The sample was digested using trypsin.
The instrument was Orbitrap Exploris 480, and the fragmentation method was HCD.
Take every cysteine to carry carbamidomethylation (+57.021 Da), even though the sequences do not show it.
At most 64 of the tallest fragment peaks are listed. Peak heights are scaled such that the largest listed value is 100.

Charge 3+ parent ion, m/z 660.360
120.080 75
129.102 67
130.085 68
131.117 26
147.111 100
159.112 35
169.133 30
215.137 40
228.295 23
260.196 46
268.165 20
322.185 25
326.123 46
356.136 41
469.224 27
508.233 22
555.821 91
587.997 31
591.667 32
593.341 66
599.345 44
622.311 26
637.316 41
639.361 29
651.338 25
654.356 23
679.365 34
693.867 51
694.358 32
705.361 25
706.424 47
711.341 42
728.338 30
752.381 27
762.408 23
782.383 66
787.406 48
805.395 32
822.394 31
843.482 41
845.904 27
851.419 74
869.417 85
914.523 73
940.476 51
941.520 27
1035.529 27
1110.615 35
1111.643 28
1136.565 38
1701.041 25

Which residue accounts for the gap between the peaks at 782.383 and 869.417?
Spacing 87.034 -> serine (S), residue mass 87.032.

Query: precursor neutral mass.
The value is 1978.058 Da, the product of (m/z − 1.00728) and 3.

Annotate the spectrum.
147.111 -> y_1 +K, 260.196 -> y_2 +L, 593.341 -> y_4 +WF, 706.424 -> y_5 +I, 843.482 -> y_6 +H, 914.523 -> y_7 +A, 555.821 -> y_9 2+ +PV, 599.345 -> y_10 2+ +S, 356.136 -> b_3 +M[+15.9949]AH, 469.224 -> b_4 +I, 711.341 -> b_6 +EL, 782.383 -> b_7 +A, 869.417 -> b_8 +S, 1136.565 -> b_11 +PVA, 637.316 -> b_12 2+ +H, 693.867 -> b_13 2+ +I, 129.102 -> y_1-H2O, 130.085 -> y_1-NH3, 851.419 -> b_8-H2O, 654.356 -> p-H2O 3+, 268.165 -> internal PVA, 322.185 -> internal AHI, 120.080 -> imm(F)

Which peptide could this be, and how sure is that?
M[+15.9949]AHIELASPVAHIWFLK
Certainty: high
Runners-up: -

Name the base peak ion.
The ion at m/z 147.111 is y_1, corresponding to the last residue (K), charge 1+.

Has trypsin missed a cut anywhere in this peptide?
There are none.

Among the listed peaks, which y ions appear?
y1, y2, y4, y5, y6, y7, y9 and y10.

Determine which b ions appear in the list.
b3, b4, b6, b7, b8, b11, b12 and b13.